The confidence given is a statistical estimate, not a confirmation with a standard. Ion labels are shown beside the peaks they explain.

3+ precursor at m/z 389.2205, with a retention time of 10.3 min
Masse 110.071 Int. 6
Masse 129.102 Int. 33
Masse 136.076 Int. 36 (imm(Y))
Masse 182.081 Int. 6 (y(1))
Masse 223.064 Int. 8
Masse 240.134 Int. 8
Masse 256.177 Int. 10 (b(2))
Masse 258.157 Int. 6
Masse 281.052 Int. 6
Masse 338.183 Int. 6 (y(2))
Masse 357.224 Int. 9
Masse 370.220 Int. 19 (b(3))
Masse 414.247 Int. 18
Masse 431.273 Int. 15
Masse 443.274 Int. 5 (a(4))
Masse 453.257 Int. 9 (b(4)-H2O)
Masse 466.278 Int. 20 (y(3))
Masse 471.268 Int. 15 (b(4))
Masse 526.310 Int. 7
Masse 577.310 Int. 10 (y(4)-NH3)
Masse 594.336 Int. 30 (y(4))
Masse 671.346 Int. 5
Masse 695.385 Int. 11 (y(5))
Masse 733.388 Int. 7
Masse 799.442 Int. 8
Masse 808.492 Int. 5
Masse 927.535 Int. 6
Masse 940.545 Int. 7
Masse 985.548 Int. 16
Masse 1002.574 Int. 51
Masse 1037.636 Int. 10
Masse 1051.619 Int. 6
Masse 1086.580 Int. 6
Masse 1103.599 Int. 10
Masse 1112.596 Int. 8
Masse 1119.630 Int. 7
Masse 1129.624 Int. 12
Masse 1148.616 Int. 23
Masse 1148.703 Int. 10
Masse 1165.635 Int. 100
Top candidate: RVNTTQKRY
Confidence: very high
Mods: none; Mass error: +2.8 ppm; Matched intensity: 30%; Bond coverage: 7 of 8; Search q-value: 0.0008; Source protein: Large ribosomal subunit protein uL4 (RPL4, P36578); Position in protein: 114-122; Protein's organism: Homo sapiens; Measured neutral mass: 1164.640 Da

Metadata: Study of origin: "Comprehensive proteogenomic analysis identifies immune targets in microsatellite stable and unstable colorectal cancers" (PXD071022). Taxon: Homo sapiens. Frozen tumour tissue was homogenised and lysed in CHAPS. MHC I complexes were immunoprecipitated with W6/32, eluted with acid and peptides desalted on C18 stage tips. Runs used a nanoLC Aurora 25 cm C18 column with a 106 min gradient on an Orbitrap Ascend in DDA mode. Digestion: none; peptides measured without protease treatment. Mass spectrometer used: Orbitrap Ascend.